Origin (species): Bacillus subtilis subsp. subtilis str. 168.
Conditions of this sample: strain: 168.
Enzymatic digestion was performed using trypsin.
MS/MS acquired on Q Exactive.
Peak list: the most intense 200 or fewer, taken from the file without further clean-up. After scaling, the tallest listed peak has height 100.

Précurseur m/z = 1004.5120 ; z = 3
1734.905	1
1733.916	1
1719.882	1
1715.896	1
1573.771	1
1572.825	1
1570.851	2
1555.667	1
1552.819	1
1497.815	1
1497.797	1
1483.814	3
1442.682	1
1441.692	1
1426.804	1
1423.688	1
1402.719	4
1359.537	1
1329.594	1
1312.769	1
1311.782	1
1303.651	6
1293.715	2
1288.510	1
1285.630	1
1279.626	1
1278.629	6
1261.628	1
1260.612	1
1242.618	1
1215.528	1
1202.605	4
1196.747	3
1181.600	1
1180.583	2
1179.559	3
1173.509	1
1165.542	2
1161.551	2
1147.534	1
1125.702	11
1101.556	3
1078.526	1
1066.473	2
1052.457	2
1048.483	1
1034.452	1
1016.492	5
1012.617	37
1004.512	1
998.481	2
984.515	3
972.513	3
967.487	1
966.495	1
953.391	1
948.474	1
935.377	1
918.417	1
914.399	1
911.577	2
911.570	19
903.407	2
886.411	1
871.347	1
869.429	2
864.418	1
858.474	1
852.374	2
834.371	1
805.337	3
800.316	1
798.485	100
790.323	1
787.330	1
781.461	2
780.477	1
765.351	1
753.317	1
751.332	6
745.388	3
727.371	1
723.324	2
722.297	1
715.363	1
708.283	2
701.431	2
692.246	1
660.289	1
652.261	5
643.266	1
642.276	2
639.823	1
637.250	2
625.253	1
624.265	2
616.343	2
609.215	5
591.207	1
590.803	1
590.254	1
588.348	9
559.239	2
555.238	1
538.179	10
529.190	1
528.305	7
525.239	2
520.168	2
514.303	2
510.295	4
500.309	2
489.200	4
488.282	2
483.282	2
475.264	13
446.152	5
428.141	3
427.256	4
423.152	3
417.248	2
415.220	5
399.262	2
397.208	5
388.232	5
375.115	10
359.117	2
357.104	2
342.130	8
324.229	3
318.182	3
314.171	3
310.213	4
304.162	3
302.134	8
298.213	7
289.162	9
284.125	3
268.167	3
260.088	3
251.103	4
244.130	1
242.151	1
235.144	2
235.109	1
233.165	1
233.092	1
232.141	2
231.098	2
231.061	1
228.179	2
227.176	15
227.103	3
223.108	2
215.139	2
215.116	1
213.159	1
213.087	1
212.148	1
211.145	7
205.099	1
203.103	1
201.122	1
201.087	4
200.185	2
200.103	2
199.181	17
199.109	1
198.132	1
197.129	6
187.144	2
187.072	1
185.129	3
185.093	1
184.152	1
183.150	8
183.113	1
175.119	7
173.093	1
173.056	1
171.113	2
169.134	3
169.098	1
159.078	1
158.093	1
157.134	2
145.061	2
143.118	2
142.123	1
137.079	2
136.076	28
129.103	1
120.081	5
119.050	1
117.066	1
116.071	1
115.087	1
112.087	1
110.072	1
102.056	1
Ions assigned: 175.119 (y1); 232.141 (y2); 289.162 (y3); 388.232 (y4); 475.264 (y5); 588.348 (y6); 701.431 (y7); 798.485 (y8); 911.570 (y9); 1012.617 (y10); 1125.702 (y11); 1196.747 (y12); 1426.804 (y14); 1483.814 (y15); 1570.851 (y16); 1733.916 (y17); 1242.618 (y23^2); 227.176 (b2); 298.213 (b3); 427.256 (b4); 528.305 (b5); 869.429 (b8); 1016.492 (b9); 1179.559 (b10); 1278.629 (b11); 1441.692 (b12); 158.093 (y1-NH3); 215.116 (y2-NH3); 780.477 (y8-H2O); 781.461 (y8-NH3); 1715.896 (y17-H2O); 510.295 (b5-H2O); 998.481 (b9-H2O); 1161.551 (b10-H2O); 1260.612 (b11-H2O); 1423.688 (b12-H2O); 199.181 (a2); 399.262 (a4); 500.309 (a5); 1004.512 (precursor^3); 117.066 (int(SG-CO)); 145.061 (int(SG)); 157.134 (int(IA-CO)); 159.078 (int(DA-CO)); 171.113 (int(TP-CO)); 173.056 (int(GD)); 173.093 (int(AE-CO)); 183.113 (int(LS-H2O)); 183.150 (int(LP-CO)); 185.129 (int(IA)); 187.072 (int(DA)); 187.144 (int(LT-CO)); 197.129 (int(LT-H2O)); 199.109 (int(TP)); 201.087 (int(AE)); 201.122 (int(LS)); 203.103 (int(ET-CO)); 211.145 (int(LP)); 213.087 (int(ET-H2O)); 215.139 (int(LT)); 223.108 (int(YS-CO)); 227.103 (int(PE)); 231.061 (int(DD)); 231.098 (int(ET)); 233.092 (int(YS-H2O)); 244.130 (int(SVG)); 251.103 (int(YS)); 260.088 (int(SGD)); 284.125 (int(AET-H2O)); 302.134 (int(AET)); 314.171 (int(IAE)); 324.229 (int(LPI)); 342.130 (int(PED)); 375.115 (int(SGDD)); 415.220 (int(IAET)); 423.152 (int(YSGD)); 489.200 (int(PEDF)); 525.239 (int(DFYV)); 652.261 (int(PEDFY)); 751.332 (int(PEDFYV)); 102.056 (imm. E); 112.087 (imm. R-NH3); 120.081 (imm. F); 136.076 (imm. Y); 137.079 (imm. Y iso1); 184.152 (int(LP-CO) iso1); 198.132 (int(LT-H2O) iso1); 200.185 (a2 iso1); 212.148 (int(LP) iso1); 228.179 (b2 iso1); 1279.626 (b11 iso1); 1734.905 (y17 iso1)
Proposed peptide: IIAETPEDFYVYSGDDALTLPILSVGGR [near certain, 99%]
Modifications: none; Chemical formula: C137H211N31O45; Theoretical neutral mass: 3010.5175 Da; Share of listed intensity explained: 74%; Bond coverage: 23 of 27; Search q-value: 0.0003; Protein's organism: Bacillus subtilis; Observed mass: 3010.514 Da